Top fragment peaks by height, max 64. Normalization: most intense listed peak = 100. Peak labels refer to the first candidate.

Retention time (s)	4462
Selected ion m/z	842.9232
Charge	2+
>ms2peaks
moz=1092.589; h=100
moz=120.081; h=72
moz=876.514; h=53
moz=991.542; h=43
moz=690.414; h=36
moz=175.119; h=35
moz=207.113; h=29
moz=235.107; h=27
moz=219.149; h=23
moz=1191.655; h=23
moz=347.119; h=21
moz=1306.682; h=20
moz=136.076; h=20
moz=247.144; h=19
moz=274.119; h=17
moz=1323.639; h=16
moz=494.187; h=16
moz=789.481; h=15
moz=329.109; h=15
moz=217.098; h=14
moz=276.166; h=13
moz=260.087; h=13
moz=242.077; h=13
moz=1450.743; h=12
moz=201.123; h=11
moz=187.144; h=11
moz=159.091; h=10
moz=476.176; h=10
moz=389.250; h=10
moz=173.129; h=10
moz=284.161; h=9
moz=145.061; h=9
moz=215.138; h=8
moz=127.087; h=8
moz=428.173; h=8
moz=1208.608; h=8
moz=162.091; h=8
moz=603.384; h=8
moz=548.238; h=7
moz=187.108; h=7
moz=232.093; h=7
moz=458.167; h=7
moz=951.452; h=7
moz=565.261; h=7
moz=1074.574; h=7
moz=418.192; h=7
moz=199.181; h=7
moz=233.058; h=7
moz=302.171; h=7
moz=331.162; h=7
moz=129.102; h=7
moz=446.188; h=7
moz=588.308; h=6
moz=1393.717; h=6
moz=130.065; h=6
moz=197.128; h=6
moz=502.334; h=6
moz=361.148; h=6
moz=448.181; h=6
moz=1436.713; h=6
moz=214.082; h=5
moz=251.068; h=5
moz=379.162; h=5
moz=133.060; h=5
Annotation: y(1)+ +R at 175.12, y(2)+ +T at 276.17, y(3)+ +L at 389.25, y(4)+ +L at 502.33, y(5)+ +T at 603.38, y(6)+ +S at 690.41, y(7)+ +V at 789.48, y(8)+ +S at 876.51, y(9)+ +D at 991.54, y(10)+ +T at 1092.59, y(11)+ +V at 1191.66, y(12)+ +D at 1306.68, y(13)+ +S at 1393.72, y(14)+ +G at 1450.74, b(2)+ +FS at 235.11, b(4)+ +GS at 379.16, b(5)+ +D at 494.19, y(10)-H2O+ at 1074.57, b(2)-H2O+ at 217.10, b(3)-H2O+ at 274.12, b(4)-H2O+ at 361.15, b(5)-H2O+ at 476.18, a(2)+ at 207.11, int(SG) at 145.06, int(VT-CO) at 173.13, int(SV) at 187.11, int(TL-CO) at 187.14, int(TL-H2O) at 197.13, int(VT) at 201.12, int(SGS-H2O) at 214.08, int(TL) at 215.14, int(SGS) at 232.09, int(GSD-H2O) at 242.08, int(GSD) at 260.09, int(STL-H2O) at 284.16, int(STL) at 302.17, int(SGSD) at 347.12, imm. F at 120.08
Top hit: FSGSDVTDSVSTLLTR
Match confidence: very high, 99%
Modified residues: none | Intensity explained: 75% | From protein: ubiquitinyl hydrolase 1 (PTSG_09392, F2UMH7) | Position in protein: 2449-2464 | Measured neutral mass: 1683.832 Da

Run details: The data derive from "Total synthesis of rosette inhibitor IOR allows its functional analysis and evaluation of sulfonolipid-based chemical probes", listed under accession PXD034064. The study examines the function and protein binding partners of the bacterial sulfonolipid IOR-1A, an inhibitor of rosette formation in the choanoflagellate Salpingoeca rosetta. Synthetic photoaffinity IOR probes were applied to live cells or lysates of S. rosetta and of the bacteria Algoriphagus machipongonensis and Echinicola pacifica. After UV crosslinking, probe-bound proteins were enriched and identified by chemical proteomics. The digest was prepared with trypsin.